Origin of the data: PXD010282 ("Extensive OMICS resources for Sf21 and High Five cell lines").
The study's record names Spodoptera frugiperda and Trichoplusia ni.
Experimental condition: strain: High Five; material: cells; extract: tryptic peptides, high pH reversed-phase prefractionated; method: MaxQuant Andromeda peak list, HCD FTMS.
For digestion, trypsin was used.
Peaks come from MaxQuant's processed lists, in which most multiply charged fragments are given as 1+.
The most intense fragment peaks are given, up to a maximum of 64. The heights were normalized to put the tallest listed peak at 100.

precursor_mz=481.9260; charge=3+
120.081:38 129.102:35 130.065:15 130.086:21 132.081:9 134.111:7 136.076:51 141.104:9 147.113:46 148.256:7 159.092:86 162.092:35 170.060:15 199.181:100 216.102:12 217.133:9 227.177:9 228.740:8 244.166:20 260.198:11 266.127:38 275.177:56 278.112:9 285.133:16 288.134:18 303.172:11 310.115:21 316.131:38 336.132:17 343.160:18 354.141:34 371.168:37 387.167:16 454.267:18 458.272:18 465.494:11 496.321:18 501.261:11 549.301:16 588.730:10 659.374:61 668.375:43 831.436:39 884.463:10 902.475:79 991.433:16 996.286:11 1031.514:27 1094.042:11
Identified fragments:
147.113: y1
260.198: y2
496.321: y4
668.375: y6
831.436: y7
902.475: y8
1031.514: y9
227.177: b2
129.102: y1-H2O
130.086: y1-NH3
199.181: a2
288.134: int(WE-CO)
310.115: int(GN[Deamidated]H)
316.131: int(WE)
387.167: int(WEA)
136.076: imm. Y
159.092: imm. W
Candidates, best first:
  IIWEAYGN[Deamidated]HVLK (prob. 95%)
Elemental formula: C69H102N16O18; Calculated mass: 1442.7558 Da; Precursor mass error: +0.3 ppm; Backbone bonds with an ion: 8 of 11; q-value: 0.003; Observed mass: 1442.756 Da